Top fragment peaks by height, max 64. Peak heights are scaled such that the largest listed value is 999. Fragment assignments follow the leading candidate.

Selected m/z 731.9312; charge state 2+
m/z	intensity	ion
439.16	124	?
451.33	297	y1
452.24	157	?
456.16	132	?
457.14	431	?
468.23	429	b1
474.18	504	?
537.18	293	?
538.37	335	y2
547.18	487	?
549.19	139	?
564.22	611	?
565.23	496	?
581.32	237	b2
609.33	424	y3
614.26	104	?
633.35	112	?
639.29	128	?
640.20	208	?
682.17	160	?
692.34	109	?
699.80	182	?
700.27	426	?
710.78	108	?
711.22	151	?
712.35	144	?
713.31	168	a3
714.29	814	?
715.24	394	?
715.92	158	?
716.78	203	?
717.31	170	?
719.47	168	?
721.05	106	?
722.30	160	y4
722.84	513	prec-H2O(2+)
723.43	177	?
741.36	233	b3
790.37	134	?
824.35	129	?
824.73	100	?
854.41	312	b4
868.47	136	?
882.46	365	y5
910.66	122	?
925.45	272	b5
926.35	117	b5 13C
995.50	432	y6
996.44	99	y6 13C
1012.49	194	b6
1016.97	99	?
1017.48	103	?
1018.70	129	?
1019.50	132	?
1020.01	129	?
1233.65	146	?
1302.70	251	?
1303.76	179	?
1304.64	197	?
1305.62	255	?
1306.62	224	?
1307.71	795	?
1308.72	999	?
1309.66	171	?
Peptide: [TMTpro]-YLC[Carbamidomethyl]IASK[TMTpro]
Reliability: very strong, 99%
PTMs: a TMTpro tag on the N-terminus, carbamidomethylation on C3 and a TMTpro tag on K7
Elemental formula: C54[13C]14H113N11[15N]4O17S
Theoretical neutral mass: 1461.8511 Da
Matched intensity: 28%
Bond coverage: 6 of 6
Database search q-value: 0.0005
Protein match: Protein strawberry notch homolog 1 (SBNO1, A3KN83)
Position in protein: 603-609
Precursor neutral mass: 1461.848 Da
Order taken from the database: none

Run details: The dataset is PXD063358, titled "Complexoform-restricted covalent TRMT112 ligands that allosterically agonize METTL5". The sample originates from Homo sapiens. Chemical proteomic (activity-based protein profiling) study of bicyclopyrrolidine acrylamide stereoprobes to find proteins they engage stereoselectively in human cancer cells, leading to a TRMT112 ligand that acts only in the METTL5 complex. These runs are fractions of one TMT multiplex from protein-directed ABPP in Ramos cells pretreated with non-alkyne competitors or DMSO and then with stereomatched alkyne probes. Conditions of this sample: strain: Ramos; material: cells; extract: streptavidin enrichment of probe-labelled proteins (protein-directed ABPP); method: TMT multiplex, MS3, Orbitrap; multiplexed conditions: DMSO or competitors FWG-1A, FWG-1B, FWG-2A, FWG-2B (50 µM, 3 h) followed by alkyne probes FWG-3A, FWG-3B, FWG-4A, FWG-4B (10 µM, 1 h); fraction: 10. Cleavage enzyme: trypsin. MS/MS fragmentation: CID. Fragments were measured at unit resolution, so match them within 0.5 m/z.